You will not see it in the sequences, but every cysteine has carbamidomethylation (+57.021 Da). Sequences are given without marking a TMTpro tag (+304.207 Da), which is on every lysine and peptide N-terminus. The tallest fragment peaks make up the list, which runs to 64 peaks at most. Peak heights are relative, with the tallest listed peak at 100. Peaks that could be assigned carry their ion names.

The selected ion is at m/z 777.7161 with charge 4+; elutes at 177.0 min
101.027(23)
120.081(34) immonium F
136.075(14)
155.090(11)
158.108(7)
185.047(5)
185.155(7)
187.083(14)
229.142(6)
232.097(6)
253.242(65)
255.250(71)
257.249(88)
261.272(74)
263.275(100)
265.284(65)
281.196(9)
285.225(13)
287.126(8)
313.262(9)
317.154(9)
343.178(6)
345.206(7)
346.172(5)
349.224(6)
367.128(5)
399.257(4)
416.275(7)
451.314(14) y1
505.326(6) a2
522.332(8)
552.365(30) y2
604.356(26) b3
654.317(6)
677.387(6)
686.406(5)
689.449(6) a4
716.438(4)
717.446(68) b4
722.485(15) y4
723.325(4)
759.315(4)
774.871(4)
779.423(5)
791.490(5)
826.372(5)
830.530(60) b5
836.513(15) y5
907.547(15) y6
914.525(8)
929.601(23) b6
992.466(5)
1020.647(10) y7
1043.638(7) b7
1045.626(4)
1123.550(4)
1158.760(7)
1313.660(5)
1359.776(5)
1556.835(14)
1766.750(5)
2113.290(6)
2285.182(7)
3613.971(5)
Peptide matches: {"VEAILVNIFGGIVNCAIIANGITK": "90%"}
Modified residues: only the fixed ones
Formula: C129[13C]14H241N31[15N]4O38S
Calculated monoisotopic mass: 3106.8074 Da
Mass error: +9.0 ppm
Share of listed intensity explained: 30%
Bonds covered: 11 of 23
Observed mass: 3106.835 Da
Stretches of unproven order: V1-A3, I8-I17, G21-I22

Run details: Taxon: Cricetulus griseus. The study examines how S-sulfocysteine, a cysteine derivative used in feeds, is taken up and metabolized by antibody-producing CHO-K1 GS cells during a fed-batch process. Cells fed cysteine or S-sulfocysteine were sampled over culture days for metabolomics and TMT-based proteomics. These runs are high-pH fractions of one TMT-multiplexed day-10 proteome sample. Enzyme: trypsin. The instrument was timsTOF Pro.